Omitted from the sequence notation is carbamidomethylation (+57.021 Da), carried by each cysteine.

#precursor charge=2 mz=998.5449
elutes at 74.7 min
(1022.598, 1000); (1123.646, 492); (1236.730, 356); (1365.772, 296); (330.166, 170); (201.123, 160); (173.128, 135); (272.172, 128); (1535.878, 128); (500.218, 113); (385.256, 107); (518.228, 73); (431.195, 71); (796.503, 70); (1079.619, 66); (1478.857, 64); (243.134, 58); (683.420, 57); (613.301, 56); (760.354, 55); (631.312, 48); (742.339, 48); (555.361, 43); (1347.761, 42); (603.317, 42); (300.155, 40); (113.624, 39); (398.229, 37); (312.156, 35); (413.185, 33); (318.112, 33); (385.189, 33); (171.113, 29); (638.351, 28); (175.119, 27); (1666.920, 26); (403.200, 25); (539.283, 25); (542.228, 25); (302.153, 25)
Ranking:
1) SLEMGLELTPEIQAVLPR (0.99)
Elemental formula: C88H150N22O28S
Calculated mass: 1995.0711 Da
Error: +2.1 ppm
Bonds covered: 14 of 17
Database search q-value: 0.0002
Residues whose order the peaks leave open: S1-L2, P10-E11, A14-V15
What each peak is: y9 (1022.598), y10 (1123.646), y11 (1236.730), y12 (1365.772), b3 (330.166), b2 (201.123), a2 (173.128), y2 (272.172), y14 (1535.878), b5-H2O (500.218), y3 (385.256), b5 (518.228), LEMG internal (431.195), y7 (796.503), y13 (1478.857), LE internal (243.134), y6 (683.420), b6-H2O (613.301), b7 (760.354), b6 (631.312), b7-H2O (742.339), y5 (555.361), y12-H2O (1347.761), a6 (603.317), GLE internal (300.155), b3-H2O (312.156), EMG internal (318.112), GL internal (171.113), PEIQAV internal (638.351), y1 (175.119), y15 (1666.920), PEIQA internal (539.283), MGL internal (302.153)

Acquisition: The proteins underwent trypsin digestion. Run on Orbitrap Exploris 480, fragmented with HCD.